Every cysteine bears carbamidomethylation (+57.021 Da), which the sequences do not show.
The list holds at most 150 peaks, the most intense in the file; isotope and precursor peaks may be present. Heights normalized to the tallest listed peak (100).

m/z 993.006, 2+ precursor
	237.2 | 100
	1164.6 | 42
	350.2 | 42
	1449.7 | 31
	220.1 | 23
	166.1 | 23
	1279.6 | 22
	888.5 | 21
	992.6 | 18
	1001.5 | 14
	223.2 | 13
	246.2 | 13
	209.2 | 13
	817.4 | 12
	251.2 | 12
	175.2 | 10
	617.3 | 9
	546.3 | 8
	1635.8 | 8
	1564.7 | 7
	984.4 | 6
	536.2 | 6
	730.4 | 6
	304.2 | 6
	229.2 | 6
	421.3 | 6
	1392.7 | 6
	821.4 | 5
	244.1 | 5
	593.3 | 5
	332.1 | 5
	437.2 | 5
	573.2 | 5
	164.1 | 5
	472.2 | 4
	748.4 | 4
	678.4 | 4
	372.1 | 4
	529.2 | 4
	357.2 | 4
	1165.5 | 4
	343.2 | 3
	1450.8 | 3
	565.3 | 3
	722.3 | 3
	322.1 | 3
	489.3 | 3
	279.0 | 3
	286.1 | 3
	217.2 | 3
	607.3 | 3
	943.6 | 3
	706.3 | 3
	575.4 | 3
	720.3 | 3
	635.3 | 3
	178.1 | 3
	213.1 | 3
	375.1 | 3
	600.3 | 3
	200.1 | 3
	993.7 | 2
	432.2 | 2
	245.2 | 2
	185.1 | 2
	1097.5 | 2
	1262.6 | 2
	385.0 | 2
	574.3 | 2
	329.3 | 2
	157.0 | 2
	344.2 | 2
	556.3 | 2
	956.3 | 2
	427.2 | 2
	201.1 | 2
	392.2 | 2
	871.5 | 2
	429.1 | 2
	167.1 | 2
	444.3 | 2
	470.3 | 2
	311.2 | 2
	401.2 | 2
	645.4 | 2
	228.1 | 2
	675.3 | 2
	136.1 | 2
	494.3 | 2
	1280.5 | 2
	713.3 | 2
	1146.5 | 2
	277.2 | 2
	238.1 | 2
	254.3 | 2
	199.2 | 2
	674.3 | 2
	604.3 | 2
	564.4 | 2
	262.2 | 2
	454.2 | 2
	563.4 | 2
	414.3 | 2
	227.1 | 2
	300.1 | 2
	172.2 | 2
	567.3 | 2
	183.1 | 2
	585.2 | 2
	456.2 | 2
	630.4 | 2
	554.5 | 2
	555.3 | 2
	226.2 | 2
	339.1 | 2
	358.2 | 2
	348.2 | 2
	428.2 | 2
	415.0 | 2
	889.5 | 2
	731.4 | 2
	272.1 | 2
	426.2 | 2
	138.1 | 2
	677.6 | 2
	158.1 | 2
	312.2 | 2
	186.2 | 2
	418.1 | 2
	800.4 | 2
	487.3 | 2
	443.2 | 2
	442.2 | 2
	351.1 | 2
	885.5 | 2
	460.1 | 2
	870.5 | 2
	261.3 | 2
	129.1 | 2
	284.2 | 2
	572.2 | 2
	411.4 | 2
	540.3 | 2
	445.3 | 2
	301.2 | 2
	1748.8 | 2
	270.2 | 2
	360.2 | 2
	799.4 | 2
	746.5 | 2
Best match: VHIADGLDYIASLAGGGEAR 99%
Modified residues: none | Molecular formula: C86H137N25O29 | Calculated monoisotopic mass: 1984.0014 Da | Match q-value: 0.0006 | Precursor neutral mass: 1983.997 Da
Interpreted peaks:
- Imm-Y, 136.1
- y1-H2O, 157.0
- y1, 175.2
- a2, 209.2
- b2-NH3, 220.1
- y2-H2O, 228.1
- b2, 237.2
- y2, 246.2
- b3-H2O, 332.1
- b3, 350.2
- b3 isotope, 351.1
- y3-H2O, 357.2
- y3, 375.1
- b4, 421.3
- y4, 432.2
- y5-NH3, 472.2
- y5, 489.3
- y6-NH3, 529.2
- b5, 536.2
- y6, 546.3
- a6, 565.3
- b6-H2O, 575.4
- b6, 593.3
- y7-NH3, 600.3
- y7, 617.3
- a7, 678.4
- b7, 706.3
- y8-NH3, 713.3
- y8, 730.4
- y8 isotope, 731.4
- y9, 817.4
- b8, 821.4
- y10-NH3, 871.5
- y10, 888.5
- y10 isotope, 889.5
- y19++, 943.6
- y11, 1001.5
- b10, 1097.5
- y12-H2O, 1146.5
- y12, 1164.6
- y12 isotope, 1165.5
- y13-NH3, 1262.6
- y13, 1279.6
- y13 isotope, 1280.5
- y14, 1392.7
- y15, 1449.7
- y15 isotope, 1450.8
- y16, 1564.7
- y17, 1635.8

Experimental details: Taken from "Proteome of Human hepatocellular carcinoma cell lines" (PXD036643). The biological source of the sample is Homo sapiens. The sample: run type: fraction series; strain: HCCLM3; material: cultured cells; health: hepatocellular carcinoma; medium: DMEM with 10% fetal bovine serum; extract: whole-cell lysate tryptic peptides, high-pH reversed-phase fractionated; fraction: 1. The peptides come from proteins digested with trypsin. Instrument used: Q Exactive HF. Fragmentation used: HCD. Expect fragment mass errors of up to 0.5 m/z.